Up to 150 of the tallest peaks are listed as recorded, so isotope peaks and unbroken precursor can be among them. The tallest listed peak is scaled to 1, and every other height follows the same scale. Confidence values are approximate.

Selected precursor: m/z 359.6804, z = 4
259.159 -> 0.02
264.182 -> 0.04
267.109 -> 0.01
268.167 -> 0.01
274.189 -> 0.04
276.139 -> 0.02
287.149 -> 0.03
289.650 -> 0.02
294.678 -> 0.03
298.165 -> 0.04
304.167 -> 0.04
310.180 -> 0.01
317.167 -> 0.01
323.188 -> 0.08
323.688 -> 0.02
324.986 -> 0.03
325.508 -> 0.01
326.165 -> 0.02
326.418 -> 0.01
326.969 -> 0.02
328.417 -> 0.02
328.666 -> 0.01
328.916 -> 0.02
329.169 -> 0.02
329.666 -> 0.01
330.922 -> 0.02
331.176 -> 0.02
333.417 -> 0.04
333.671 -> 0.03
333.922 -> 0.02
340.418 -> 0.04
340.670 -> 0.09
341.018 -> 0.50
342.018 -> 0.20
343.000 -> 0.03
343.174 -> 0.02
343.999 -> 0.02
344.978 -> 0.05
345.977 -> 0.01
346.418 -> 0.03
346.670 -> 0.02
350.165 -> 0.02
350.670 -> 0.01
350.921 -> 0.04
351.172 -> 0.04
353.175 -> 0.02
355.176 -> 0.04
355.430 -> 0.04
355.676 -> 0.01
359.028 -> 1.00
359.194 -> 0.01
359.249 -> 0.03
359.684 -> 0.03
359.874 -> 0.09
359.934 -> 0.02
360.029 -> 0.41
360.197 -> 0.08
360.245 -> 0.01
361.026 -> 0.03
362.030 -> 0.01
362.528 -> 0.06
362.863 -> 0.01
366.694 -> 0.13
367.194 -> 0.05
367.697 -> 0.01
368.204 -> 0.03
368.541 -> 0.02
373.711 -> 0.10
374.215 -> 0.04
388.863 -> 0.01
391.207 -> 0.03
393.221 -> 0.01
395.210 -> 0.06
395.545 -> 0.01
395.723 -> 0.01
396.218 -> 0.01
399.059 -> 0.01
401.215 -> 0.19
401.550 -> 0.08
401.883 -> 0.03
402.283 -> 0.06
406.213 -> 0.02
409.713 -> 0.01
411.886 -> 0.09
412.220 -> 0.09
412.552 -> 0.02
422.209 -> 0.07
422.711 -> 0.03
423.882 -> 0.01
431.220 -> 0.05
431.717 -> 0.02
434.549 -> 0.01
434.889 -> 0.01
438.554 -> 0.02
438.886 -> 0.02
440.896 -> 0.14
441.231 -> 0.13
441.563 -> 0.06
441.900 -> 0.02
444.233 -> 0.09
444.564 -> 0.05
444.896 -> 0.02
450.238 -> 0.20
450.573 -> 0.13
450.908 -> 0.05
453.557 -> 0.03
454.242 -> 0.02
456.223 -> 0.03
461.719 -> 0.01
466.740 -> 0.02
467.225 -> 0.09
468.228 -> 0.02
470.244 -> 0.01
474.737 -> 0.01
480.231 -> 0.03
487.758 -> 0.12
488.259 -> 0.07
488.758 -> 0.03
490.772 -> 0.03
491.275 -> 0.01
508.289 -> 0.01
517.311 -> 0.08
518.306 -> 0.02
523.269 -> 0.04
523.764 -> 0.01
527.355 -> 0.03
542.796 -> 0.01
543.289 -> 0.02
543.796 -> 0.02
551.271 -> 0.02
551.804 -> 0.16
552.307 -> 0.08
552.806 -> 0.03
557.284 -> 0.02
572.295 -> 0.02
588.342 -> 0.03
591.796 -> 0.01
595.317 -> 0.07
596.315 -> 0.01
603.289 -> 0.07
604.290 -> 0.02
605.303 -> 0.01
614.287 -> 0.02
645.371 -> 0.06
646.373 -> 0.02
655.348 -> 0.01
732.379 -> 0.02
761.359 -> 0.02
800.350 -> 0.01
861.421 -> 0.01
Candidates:
- DSMKLEHKYER: 99%
PTMs: none
Chemical formula: C61H98N18O20S
Calculated mass: 1434.6925 Da
Cleavages seen: 8 of 10
Species: Myxococcus xanthus
Annotation:
  467.225 y3
  595.317 y4
  298.165 y4^2+
  732.379 y5
  366.694 y5^2+
  861.421 y6
  431.220 y6^2+
  487.758 y7^2+
  325.508 y7^3+
  551.804 y8^2+
  368.204 y8^3+
  411.886 y9^3+
  440.896 y10^3+
  330.922 y10^4+
  289.650 y4-NH3^2+
  422.209 y6-H2O^2+
  542.796 y8-H2O^2+
  543.289 y8-NH3^2+
  557.284 b5-H2O
  355.176 precursor-H2O^4+
  355.430 precursor-NH3^4+
  508.289 int. KLEH
  367.194 y5^2+ iso1
  367.697 y5^2+ iso2
  368.541 y8^3+ iso1
  412.220 y9^3+ iso1
  412.552 y9^3+ iso2
  422.711 y6-H2O^2+ iso1
  441.231 y10^3+ iso1
  441.563 y10^3+ iso2
  441.900 y10^3+ iso3
  468.228 y3 iso1
  543.796 y8-NH3^2+ iso1
  552.307 y8^2+ iso1
  552.806 y8^2+ iso2
  596.315 y4 iso1
Likely interfering peptide: SFRPSDTGADKVR, charge 4, m/z 359.69; its peaks: y2 274.189, b3 391.207, y3 402.283, b4 488.259, y4 517.311, y6 645.371

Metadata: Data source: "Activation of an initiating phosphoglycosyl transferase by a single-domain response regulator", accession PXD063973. Sample from Myxococcus xanthus DK 1622. Sample conditions: strain: DK1622 background; material: cells. The digestion used trypsin. Acquisition details: instrument Orbitrap Exploris 480, fragmentation HCD.